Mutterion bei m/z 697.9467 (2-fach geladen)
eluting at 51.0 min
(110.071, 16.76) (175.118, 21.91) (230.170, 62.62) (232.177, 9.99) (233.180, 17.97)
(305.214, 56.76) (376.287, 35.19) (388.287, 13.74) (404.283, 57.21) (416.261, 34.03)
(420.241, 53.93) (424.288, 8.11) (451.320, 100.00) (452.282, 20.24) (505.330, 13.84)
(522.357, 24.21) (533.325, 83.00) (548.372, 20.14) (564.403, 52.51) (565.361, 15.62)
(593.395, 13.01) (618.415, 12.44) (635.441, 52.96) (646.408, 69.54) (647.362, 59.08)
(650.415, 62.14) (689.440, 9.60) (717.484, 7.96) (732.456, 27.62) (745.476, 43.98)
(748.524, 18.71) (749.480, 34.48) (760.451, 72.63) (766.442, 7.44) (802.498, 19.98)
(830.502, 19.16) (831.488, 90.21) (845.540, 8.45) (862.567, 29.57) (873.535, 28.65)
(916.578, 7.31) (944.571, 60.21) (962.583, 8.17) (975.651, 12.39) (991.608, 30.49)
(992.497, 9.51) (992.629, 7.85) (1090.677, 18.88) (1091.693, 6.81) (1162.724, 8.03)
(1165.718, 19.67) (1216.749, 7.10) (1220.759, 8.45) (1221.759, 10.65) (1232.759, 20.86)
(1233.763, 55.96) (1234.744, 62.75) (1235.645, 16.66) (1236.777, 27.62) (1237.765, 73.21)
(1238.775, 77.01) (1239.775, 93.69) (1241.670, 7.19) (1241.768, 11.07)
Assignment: (tmtpro)-DLLVGAAK(tmtpro)
How sure: 0.70
Close rivals: (tmtpro)-DLINLAK(tmtpro) 0.20
More than one sequence is compatible with the scan.
Neutral mass: 1393.879 Da
Marked peaks (best match): 451.320 y1 | 533.325 b2 | 646.408 b3 | 650.415 y4 | 944.571 b7 | 305.214 intact tag | 420.241 b1 | 745.476 b4 | 749.480 y5 | 862.567 y6 | 873.535 b6 | 732.456 y5-NH3 | 522.357 y2 | 802.498 b5 | 505.330 a2 | 593.395 y3 | 618.415 a3 | 975.651 y7 | 689.440 parent-NH3++ | 845.540 y6-NH3 | 717.484 a4 | 916.578 a7

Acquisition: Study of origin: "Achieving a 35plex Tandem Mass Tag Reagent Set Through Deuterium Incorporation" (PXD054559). Sample origin: Homo sapiens. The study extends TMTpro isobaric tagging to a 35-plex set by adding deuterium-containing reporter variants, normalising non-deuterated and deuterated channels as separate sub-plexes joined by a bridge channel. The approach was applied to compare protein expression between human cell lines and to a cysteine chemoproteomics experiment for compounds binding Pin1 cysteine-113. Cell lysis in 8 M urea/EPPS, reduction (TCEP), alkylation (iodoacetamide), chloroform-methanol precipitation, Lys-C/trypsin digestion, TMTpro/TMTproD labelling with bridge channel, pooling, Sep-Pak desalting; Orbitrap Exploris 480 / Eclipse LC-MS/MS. Peptides were produced with trypsin as the protease. Peptides were fragmented with HCD.